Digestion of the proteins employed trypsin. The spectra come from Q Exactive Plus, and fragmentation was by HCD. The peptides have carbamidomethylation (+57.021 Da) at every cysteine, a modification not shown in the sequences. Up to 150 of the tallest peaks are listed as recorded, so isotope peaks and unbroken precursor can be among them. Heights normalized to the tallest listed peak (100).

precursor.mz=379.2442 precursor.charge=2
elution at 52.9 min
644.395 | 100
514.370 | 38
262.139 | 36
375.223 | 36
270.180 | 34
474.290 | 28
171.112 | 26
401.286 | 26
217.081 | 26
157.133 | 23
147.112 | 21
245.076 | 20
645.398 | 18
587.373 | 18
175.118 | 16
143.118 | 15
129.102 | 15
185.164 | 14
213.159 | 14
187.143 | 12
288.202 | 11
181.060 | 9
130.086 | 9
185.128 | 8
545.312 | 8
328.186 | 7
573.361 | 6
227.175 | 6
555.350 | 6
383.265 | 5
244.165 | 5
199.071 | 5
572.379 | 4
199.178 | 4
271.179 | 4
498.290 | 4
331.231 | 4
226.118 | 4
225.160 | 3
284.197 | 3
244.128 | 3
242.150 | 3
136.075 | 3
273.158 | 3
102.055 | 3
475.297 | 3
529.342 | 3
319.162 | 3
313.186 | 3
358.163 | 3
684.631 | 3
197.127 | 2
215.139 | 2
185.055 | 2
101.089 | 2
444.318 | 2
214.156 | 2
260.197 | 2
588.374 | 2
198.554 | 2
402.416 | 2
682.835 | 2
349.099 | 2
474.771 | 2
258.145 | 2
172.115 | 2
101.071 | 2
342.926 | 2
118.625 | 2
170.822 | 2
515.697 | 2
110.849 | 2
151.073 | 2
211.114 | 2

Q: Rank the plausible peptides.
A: IGIVLDK [very strong]

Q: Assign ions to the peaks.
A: 644.40 y6; 262.14 y2; 375.22 y3; 270.18 GIV internal; 474.29 y4; 171.11 b2; 147.11 y1; 645.40 y6 iso1; 587.37 y5; 143.12 a2; 129.10 y1-H2O; 185.16 IV-CO internal; 213.16 IV internal; 130.09 y1-NH3; 328.19 VLD internal; 383.27 b4; 284.20 b3; 244.13 y2-H2O; 475.30 y4 iso1; 588.37 y5 iso1; 172.12 b2 iso1